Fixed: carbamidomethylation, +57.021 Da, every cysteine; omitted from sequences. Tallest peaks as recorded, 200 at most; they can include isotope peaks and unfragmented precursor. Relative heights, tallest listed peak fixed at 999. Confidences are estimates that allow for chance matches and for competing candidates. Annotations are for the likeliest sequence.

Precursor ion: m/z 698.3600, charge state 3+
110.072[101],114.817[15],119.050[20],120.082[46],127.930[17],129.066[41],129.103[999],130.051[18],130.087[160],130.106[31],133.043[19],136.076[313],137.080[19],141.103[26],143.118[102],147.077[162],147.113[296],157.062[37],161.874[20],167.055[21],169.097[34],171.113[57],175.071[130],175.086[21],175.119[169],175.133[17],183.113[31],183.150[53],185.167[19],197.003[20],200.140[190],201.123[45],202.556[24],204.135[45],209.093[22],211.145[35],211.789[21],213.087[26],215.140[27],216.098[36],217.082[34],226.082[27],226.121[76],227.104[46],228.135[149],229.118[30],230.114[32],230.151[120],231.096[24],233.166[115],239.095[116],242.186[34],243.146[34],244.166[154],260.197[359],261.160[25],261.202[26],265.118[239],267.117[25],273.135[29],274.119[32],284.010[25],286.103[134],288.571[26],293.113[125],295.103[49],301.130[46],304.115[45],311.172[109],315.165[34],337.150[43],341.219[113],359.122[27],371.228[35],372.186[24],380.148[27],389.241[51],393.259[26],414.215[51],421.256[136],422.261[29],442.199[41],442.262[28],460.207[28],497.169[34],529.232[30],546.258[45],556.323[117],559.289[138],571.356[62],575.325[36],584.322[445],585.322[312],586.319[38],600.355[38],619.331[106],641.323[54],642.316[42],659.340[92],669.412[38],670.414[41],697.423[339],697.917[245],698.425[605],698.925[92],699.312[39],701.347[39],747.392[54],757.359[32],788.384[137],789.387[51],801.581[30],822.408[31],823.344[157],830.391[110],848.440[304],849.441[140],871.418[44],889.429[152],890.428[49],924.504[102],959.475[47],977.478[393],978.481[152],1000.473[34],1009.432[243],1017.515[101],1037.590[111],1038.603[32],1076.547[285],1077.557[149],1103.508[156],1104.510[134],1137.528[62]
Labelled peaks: y1 +K = 147.113, y2 +L = 260.197, y3 +E = 389.241, y5 +TE = 619.331, y6 +Q = 747.392, y7 +T = 848.440, y8 +E = 977.478, y9 +V = 1076.547, b2 +SS = 175.071, b3 +E = 304.115, b5 +NK = 546.258, b6 +L = 659.340, b7 +E = 788.384, b8 +T = 889.429, b9 +K = 1017.515, y1-H2O = 129.103, y1-NH3 = 130.087, y2-H2O = 242.186, y3-H2O = 371.228, y8-H2O = 959.475, b2-H2O = 157.062, b3-H2O = 286.103, b5-NH3 = 529.232, b5-NH3^2+ = 265.118, b6-H2O = 641.323, b6-NH3 = 642.316, b8-H2O = 871.418, a2 = 147.077, internal ENK = 372.186, internal ETQT = 460.207, y1-H2O M+1 = 130.106, y2 M+1 = 261.202, b7 M+1 = 789.387, y7 M+1 = 849.441, b8 M+1 = 890.428, y8 M+1 = 978.481, y9 M+1 = 1077.557
Match: SSENKLETKVETQTEELK
Assignment confidence: 0.99
Modifications: none
Theoretical neutral mass: 2092.0536 Da
Mass error: +2.2 ppm
Cleavages seen: 14 of 17
Neutral mass: 2092.058 Da
Stretches of unproven order: N4-K5, T14-E15
Further peaks fit a co-eluting peptide: YESWEDDQVPK/2 at m/z 698.31, with y2 = 244.166, b2 = 293.113, b3 = 380.148, y5 = 586.319, y6 = 701.347, y7 = 830.391, y9 = 1103.508

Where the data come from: Species of origin: Homo sapiens. Conditions of this sample: strain: HEK293T; material: cells; method: Q Exactive, data-dependent MS/MS. Digested with trypsin. The fragments were produced by HCD.